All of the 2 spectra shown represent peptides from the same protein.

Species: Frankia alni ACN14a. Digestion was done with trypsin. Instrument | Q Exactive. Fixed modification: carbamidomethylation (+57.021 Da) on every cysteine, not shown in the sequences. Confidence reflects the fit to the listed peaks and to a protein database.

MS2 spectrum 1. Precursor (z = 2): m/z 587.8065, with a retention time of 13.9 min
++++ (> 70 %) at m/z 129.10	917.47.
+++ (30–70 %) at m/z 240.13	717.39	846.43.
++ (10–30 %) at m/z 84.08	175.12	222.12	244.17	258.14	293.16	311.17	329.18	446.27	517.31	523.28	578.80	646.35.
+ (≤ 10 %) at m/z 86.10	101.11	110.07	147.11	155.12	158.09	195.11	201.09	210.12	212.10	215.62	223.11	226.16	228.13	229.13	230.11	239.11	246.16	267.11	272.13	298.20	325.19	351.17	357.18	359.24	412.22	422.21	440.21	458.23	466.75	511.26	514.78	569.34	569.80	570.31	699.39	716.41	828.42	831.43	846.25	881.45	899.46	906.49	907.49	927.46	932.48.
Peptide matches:
  EKAEAEASLAR (very strong, 99%)
Assignments:
917.47 → y9
240.13 → b2-H2O
717.39 → y7
846.43 → y8
517.31 → y5
646.35 → y6
578.80 → prec-H2O²⁺
175.12 → y1
329.18 → b3
311.17 → b3-H2O
84.08 → K-NH3 immonium
523.28 → y10²⁺
258.14 → b2
446.27 → y4
440.21 → b4-H2O
828.42 → y8-H2O
201.09 → int AE
229.13 → y2-NH3
86.10 → L/I immonium
246.16 → y2
158.09 → y1-NH3
511.26 → b5-H2O
359.24 → y3
458.23 → b4
101.11 → K immonium
899.46 → y9-H2O
272.13 → int AEA

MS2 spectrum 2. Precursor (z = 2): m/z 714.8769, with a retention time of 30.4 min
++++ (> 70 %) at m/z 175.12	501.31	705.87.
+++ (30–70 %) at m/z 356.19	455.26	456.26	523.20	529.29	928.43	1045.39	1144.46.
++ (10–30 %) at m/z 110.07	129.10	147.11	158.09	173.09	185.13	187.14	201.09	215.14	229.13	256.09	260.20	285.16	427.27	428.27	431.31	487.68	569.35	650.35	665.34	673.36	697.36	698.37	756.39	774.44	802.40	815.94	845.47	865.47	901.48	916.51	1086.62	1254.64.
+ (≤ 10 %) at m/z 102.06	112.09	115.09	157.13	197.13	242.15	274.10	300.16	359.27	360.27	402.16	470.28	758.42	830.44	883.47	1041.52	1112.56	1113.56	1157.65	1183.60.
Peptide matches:
  ELERVEGDLAAAR (very strong, 99%)
Assignments:
705.87 → prec-H2O²⁺
175.12 → y1
501.31 → y5
928.43 → b8
529.29 → y10²⁺
650.35 → y12²⁺
673.36 → y7
901.48 → y9
802.40 → y8
215.14 → a2
229.13 → y2-NH3
158.09 → y1-NH3
1254.64 → b12
756.39 → b6
185.13 → int LA
883.47 → y9-H2O
300.16 → y3-NH3
112.09 → R-NH3 immonium
1041.52 → b9
1113.56 → b10+i
157.13 → int LA-CO
102.06 → a1
1183.60 → b11
1112.56 → b10

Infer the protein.
Peptide chain release factor 1 (prfA, Q0RDA0).

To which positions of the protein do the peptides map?
ELERVEGDLAAAR (56-68), EKAEAEASLAR (288-298).

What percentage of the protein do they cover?
covered=24; length=362 residues; coverage=7%